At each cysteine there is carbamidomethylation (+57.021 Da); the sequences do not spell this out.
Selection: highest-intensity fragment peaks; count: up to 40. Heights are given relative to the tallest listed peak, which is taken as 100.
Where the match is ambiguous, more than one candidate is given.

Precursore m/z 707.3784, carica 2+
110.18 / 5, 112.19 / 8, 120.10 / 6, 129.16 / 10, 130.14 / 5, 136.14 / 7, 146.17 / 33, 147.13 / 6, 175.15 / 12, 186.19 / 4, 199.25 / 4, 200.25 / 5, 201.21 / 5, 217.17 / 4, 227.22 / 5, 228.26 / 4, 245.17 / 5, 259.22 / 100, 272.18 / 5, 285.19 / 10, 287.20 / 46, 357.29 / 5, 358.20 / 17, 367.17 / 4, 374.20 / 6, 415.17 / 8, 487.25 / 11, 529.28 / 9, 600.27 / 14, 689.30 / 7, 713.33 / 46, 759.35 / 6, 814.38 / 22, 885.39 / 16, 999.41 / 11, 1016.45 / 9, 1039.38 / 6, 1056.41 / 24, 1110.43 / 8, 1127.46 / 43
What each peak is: 112.19 [a1] | 120.10 [F immonium] | 175.15 [y1] | 259.22 [a2] | 285.19 [y2-H2O] | 287.20 [b2] | 358.20 [b3] | 374.20 [y3] | 415.17 [b4] | 487.25 [y4] | 529.28 [b5] | 600.27 [b6] | 713.33 [y6] | 814.38 [y7] | 885.39 [y8] | 999.41 [y9] | 1039.38 [y10-NH3] | 1056.41 [y10] | 1110.43 [y11-NH3] | 1127.46 [y11]
Likeliest peptide: [+26.0157]-LFAGNATPELAQR
Estimated probability: 85%
Runners-up: none of these (15%)
Modified residues: an acetaldehyde adduct on the N-terminus | Monoisotopic mass: 1412.7412 Da | Mass error: +0.7 ppm | Intensity explained: 76% | Bond coverage: 9 of 12 | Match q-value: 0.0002 | Precursor neutral mass: 1412.742 Da | Order not fixed by the main ion series: L1-F2, P8-E9, A11-Q12

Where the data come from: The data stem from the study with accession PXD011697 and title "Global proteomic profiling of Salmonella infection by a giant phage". Sampled organism(s): Salmonella phage SPN3US. Conditions of this sample: material: cells; medium: M9CA medium with glucose. Proteins were subjected to digestion with trypsin. The data come from Orbitrap Fusion Lumos. MS2 resolution: low (0.5 m/z tolerance).